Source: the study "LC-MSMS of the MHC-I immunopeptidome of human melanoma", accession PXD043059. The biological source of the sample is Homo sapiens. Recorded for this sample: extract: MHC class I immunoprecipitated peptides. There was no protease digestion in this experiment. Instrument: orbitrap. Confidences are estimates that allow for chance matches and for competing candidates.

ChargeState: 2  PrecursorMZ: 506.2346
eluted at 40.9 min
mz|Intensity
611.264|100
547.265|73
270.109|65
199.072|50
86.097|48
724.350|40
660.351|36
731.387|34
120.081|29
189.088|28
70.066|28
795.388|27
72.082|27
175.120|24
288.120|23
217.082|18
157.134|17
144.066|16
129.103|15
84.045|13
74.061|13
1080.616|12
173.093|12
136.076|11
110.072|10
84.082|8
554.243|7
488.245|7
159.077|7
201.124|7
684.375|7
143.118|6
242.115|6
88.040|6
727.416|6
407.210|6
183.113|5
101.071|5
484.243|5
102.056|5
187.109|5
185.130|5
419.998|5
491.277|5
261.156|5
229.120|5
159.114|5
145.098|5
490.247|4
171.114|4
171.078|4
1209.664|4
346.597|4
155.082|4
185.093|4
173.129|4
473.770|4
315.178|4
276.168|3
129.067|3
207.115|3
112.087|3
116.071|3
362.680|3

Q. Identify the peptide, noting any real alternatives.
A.
#1 DTAIGM(+15.99)MTR, 0.95

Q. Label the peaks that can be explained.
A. 175.120 [y1] | 276.168 [y2] | 407.210 [y3] | 554.243 [y4] | 611.264 [y5] | 724.350 [y6] | 362.680 [y6++] | 795.388 [y7] | 217.082 [b2] | 288.120 [b3] | 490.247 [y4-CH4SO] | 547.265 [y5-CH4SO] | 660.351 [y6-CH4SO] | 731.387 [y7-CH4SO] | 199.072 [b2-H2O] | 270.109 [b3-H2O] | 88.040 [a1] | 189.088 [a2] | 143.118 [int IG-CO] | 145.098 [int TA-CO] | 155.082 [int TA-H2O] | 157.134 [int AI-CO] | 171.114 [int IG] | 173.093 [int TA] | 185.130 [int AI] | 74.061 [imm(T)] | 86.097 [imm(L/I)] | 112.087 [imm(R-NH3)]